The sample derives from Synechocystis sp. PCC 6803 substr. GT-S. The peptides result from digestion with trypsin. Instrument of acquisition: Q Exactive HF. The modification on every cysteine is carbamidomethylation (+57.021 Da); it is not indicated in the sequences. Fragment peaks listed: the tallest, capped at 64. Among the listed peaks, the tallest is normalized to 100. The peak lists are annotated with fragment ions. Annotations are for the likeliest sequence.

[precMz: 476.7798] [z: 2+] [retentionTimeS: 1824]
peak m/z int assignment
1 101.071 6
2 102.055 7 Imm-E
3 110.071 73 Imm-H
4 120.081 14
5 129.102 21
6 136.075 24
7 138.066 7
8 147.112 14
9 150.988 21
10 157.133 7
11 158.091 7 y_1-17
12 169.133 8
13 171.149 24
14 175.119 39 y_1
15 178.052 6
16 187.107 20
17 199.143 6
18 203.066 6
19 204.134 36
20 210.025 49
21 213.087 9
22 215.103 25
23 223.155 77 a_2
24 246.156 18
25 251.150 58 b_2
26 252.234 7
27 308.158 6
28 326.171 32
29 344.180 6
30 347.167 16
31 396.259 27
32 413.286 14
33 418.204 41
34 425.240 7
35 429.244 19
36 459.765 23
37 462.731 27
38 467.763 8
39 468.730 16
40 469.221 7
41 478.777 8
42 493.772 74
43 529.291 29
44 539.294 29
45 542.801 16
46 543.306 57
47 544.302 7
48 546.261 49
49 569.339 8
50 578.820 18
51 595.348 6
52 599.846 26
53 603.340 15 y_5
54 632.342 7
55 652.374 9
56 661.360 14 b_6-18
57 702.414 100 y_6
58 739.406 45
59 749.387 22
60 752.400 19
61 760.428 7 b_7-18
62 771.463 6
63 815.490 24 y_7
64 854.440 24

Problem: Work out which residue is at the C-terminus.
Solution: Arginine (R)

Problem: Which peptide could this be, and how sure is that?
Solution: HIVESLVR - 90%

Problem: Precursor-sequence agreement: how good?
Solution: theoretical_mz=476.7824; error=-5.4 ppm.

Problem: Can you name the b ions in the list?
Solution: b2.

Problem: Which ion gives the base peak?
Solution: m/z 702.414 corresponds to y_6, i.e. the last 6 residues (VESLVR), charge 1+.